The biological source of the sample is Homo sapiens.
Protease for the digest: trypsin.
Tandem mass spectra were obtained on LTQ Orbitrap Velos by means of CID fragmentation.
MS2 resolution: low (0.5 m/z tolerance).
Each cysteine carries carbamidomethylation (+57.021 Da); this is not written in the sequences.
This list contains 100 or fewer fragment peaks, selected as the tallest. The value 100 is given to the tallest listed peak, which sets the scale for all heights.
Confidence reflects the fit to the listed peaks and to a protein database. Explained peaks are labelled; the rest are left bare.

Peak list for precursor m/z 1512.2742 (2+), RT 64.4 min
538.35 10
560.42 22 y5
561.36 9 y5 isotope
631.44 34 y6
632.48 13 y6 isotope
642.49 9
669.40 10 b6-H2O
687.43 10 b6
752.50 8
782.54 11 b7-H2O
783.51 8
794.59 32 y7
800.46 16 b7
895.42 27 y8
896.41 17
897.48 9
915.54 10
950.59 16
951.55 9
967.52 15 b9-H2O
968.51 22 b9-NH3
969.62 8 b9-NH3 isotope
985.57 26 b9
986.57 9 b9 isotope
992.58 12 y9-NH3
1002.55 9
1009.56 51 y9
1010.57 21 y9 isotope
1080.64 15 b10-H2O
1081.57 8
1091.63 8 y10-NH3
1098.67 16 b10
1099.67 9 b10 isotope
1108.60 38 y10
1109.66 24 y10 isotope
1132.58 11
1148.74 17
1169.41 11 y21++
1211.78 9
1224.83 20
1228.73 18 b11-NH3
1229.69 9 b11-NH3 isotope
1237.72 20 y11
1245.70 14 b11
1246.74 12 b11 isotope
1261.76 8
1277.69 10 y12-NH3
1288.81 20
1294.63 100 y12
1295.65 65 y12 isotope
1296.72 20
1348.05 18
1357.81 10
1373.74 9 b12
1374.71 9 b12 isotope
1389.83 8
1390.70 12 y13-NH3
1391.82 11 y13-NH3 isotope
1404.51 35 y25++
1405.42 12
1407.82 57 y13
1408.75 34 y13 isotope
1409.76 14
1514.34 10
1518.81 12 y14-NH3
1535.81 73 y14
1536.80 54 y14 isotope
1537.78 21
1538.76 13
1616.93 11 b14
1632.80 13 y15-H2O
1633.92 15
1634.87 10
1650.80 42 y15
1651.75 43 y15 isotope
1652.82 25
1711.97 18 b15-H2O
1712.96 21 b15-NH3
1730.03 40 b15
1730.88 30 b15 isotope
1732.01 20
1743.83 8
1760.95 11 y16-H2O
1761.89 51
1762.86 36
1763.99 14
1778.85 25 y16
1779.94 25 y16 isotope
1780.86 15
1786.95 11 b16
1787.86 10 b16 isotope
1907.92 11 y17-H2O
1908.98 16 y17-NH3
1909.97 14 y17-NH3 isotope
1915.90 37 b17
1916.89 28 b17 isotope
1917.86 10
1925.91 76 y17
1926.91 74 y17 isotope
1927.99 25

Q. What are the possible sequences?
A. SELTQQLNALFQDKLGEVNTYAGDLQK
How sure: 0.99

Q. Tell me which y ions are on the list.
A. y5, y6, y7, y8, y9, y10, y11, y12, y13, y14, y15, y16, y17, y21 and y25.

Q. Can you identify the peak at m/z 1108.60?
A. The ion at m/z 1108.60 is y10, corresponding to the last 10 residues (VNTYAGDLQK), charge 1+.

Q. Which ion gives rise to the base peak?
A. The signal at m/z 1294.63 is annotated y12: the last 12 residues (GEVNTYAGDLQK), charge 1+.